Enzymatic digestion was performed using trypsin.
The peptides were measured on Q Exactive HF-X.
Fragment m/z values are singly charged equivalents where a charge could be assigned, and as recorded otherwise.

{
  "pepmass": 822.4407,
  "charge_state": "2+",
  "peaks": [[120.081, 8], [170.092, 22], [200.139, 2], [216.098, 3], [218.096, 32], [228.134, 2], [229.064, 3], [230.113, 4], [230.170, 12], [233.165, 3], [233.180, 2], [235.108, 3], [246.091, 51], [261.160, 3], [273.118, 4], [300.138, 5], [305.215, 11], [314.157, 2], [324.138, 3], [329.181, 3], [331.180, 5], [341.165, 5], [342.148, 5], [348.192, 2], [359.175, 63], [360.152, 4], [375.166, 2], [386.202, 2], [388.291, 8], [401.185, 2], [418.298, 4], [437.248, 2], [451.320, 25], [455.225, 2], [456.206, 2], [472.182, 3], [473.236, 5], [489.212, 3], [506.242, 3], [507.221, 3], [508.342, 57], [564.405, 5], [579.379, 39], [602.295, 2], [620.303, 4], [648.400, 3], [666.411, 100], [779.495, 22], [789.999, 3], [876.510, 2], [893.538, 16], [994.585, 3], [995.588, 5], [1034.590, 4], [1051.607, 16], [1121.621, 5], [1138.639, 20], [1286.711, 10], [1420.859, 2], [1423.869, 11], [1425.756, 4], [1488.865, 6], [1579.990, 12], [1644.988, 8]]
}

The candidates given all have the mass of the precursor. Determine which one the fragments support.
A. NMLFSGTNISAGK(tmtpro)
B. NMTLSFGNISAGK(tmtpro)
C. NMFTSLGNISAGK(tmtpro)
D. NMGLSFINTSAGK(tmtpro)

Answer: A
Count the b and y ions that match: 12 for A, 7 for B, 7 for C and 6 for D.

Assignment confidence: firm, 99%
Annotated peaks:
451.320: y_1
508.342: y_2
579.379: y_3
666.411: y_4
779.495: y_5
893.538: y_6
994.585: y_7
1051.607: y_8
1138.639: y_9
246.091: b_2
359.175: b_3
506.242: b_4
648.400: y_4-H2O
876.510: y_6-NH3
1034.590: y_8-NH3
1121.621: y_9-NH3
229.064: b_2-NH3
341.165: b_3-H2O
342.148: b_3-NH3
489.212: b_4-NH3
218.096: a_2
331.180: a_3
200.139: internal NI-CO
216.098: internal TN
228.134: internal NI
233.165: internal LF-CO
235.108: internal FS
261.160: internal LF
273.118: internal GTN
329.181: internal TNI
348.192: internal LFS
360.152: internal SGTN
386.202: internal GTNI
120.081: F immonium
305.215: cleaved tag